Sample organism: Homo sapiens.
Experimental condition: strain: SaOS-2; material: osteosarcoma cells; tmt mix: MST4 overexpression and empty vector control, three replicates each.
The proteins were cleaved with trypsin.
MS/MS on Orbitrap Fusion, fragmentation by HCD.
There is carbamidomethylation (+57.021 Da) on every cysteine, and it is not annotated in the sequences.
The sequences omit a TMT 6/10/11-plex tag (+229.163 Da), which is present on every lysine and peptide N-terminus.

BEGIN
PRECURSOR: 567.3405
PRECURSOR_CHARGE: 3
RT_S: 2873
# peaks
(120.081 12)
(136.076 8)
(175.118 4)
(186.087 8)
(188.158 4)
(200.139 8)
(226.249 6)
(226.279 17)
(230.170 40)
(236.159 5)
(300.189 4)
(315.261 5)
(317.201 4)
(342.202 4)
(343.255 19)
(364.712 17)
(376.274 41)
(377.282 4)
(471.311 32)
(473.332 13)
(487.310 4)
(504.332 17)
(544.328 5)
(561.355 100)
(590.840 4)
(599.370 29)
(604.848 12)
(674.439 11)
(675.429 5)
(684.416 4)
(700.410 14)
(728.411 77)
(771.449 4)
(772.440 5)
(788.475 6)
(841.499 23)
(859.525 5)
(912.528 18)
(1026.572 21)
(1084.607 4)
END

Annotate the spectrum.
186.087  int. AN
230.170  tag ion
315.261  a1
343.255  b1
376.274  y1
471.311  b2
487.310  y2-NH3
504.332  y2
544.328  y3-NH3
561.355  y3
599.370  b3
674.439  y4
728.411  b4
771.449  y5-NH3
788.475  y5
841.499  b5
859.525  y6
912.528  b6
1026.572  b7
1084.607  y8-NH3

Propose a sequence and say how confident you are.
1. LQQELANIGQK	0.99

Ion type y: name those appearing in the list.
y1, y2, y3, y4, y5 and y6.